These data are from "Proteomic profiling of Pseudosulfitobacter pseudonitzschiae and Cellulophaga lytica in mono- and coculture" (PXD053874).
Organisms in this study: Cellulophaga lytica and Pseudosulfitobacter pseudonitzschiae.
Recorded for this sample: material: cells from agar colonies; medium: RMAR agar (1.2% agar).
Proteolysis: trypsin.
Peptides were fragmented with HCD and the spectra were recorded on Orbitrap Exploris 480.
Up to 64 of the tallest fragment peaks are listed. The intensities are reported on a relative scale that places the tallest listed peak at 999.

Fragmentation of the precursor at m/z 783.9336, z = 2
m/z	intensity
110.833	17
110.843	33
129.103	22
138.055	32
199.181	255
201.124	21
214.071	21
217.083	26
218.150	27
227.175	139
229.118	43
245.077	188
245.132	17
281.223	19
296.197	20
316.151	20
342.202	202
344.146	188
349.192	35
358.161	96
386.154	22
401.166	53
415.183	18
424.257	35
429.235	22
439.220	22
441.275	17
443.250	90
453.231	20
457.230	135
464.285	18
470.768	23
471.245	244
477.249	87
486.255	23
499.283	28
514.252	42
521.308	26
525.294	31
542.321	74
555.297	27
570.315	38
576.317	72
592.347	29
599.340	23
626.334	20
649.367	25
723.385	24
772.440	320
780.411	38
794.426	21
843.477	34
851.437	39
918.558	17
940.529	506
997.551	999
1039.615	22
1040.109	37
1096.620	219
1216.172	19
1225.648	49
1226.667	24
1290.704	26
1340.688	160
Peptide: LIDEVGPAPVVQMAK
ID confidence: near certain, 99%
Theoretical neutral mass: 1565.8487 Da; Precursor error: +2.5 ppm; Intensity explained: 86%; Bond coverage: 11 of 14; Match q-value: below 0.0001; Neutral mass: 1565.853 Da; Residues whose order the peaks leave open: P9-V10, A14-K15
What each peak is: y1-18 = 129.103, a2 = 199.181, y2-17 = 201.124, DE-28 internal = 217.083, y2 = 218.150, b2 = 227.175, ID internal = 229.118, DE internal = 245.077, PVV internal = 296.197, b3 = 342.202, DEV internal = 344.146, y3 = 349.192, IDE internal = 358.161, DEVG internal = 401.166, PVVQ internal = 424.257, a4 = 443.250, b4-18 = 453.231, IDEV internal = 457.230, PAPVV internal = 464.285, y9(2+) = 470.768, b4 = 471.245, y4 = 477.249, y10(2+) = 499.283, a5 = 542.321, PVVQM internal = 555.297, b5 = 570.315, y5 = 576.317, PAPVVQ internal = 592.347, PVVQMA internal = 626.334, y7 = 772.440, y8 = 843.477, y9 = 940.529, y10 = 997.551, y11 = 1096.620, y13 = 1340.688